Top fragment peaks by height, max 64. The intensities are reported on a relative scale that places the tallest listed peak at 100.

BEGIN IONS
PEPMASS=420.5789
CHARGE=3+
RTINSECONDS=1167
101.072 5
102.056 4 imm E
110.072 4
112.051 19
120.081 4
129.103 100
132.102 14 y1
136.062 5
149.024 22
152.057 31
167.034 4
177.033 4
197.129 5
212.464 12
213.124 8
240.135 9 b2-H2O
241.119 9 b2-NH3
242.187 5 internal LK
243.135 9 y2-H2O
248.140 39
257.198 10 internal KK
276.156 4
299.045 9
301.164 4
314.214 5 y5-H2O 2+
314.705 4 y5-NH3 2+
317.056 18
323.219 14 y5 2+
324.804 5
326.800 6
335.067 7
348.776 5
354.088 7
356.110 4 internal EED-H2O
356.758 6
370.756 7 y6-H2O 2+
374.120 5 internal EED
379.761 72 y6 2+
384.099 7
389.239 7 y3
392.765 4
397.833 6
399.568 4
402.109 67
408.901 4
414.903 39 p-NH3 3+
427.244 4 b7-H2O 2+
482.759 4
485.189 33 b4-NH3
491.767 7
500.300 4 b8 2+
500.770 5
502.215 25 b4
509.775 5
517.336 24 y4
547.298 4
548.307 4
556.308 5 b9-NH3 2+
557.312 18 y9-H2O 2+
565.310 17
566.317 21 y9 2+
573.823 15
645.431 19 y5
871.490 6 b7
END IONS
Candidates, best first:
* KEEDLKKKEL - very strong, 99%
Mods: none; Formula: C55H98N14O19; Matched intensity: 44%; Backbone bonds with an ion: 7 of 9; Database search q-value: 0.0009; Protein's organism: Homo sapiens; Measured neutral mass: 1258.715 Da

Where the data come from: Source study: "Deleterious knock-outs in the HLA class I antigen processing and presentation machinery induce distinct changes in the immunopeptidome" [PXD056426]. This sample is of Homo sapiens origin. Sample details: strain: HAP1; material: cultured cells; extract: HLA class I immunopeptides (W6/32 immunoprecipitation). Digestion protocol: none (no protease). Instrument: Q Exactive HF, HCD.